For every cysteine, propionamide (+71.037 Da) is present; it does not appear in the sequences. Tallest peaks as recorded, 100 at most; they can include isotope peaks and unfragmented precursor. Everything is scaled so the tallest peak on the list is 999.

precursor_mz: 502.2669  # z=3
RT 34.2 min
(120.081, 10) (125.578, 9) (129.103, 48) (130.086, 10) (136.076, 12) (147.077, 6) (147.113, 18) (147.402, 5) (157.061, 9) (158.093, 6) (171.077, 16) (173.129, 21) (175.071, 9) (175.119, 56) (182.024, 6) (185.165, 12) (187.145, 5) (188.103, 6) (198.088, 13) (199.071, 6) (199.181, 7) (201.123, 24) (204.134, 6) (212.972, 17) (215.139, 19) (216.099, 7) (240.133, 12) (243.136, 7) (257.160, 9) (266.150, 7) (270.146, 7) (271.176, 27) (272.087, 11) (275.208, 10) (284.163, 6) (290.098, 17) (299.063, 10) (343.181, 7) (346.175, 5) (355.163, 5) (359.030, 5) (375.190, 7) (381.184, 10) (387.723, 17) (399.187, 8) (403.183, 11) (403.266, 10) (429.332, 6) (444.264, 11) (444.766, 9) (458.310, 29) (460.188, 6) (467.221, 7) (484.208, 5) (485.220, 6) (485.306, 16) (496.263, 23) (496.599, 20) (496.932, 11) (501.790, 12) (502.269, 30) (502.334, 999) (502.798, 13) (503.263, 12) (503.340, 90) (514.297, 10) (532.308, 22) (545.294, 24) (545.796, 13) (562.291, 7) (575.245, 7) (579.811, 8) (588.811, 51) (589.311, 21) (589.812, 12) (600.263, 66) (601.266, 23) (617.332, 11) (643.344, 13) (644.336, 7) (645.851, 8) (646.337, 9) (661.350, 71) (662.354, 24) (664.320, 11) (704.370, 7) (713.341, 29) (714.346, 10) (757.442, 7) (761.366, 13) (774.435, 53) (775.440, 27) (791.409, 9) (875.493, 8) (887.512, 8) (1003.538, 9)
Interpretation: QSLSSDIIEEQKK (99%)
Mods: none
Elemental formula: C63H109N17O25
Calculated monoisotopic mass: 1503.7781 Da
Error: +0.5 ppm
Intensity explained: 36%
Backbone bonds with an ion: 10 of 12
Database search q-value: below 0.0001
Source protein: Ribosyldihydronicotinamide dehydrogenase [quinone] (NQO2, Q3SZT2)
Fragment assignments: 661.35 y5, 600.26 b6-H2O, 774.44 y6, 588.81 y10++, 129.10 y1-H2O, 502.27 precursor+++, 713.34 b7-H2O, 775.44 y6 isotope, 545.29 y9++, 662.35 y5 isotope, 201.12 internal SL, 496.26 precursor-H2O+++, 601.27 b6-H2O isotope, 532.31 y4, 173.13 internal SL-CO, 589.31 y10++ isotope, 496.60 precursor-H2O+++ isotope, 215.14 internal IE-CO, 147.11 y1, 290.10 internal SSD, 387.72 y6++, 643.34 y5-H2O, 198.09 b2-H2O, 545.80 y9++ isotope, 589.81 y10++ 2nd isotope, 496.93 precursor-H2O+++ 2nd isotope, 444.26 y7++, 272.09 internal SSD-H2O, 403.18 internal LSSD, 130.09 y1-NH3, 275.21 y2, 714.35 b7-H2O isotope, 514.30 y4-H2O, 403.27 y3, 257.16 internal QK, 444.77 y7++ isotope, 157.06 internal SS-H2O, 175.07 internal SS, 579.81 y10-H2O++, 887.51 y7, 399.19 b4-NH3, 243.14 internal IE, 644.34 y5-NH3, 375.19 internal SLSS, 216.10 b2, 147.08 internal SS-CO, 188.10 a2, 199.07 b2-NH3

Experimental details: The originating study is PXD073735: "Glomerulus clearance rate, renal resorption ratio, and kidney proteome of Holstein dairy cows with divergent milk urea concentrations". Source species: Bos taurus. Sample conditions: strain: German Holstein; material: kidney cortex and medulla; medium: total mixed ration, 15% crude protein. Protease: trypsin. Analysis was carried out on Q Exactive HF.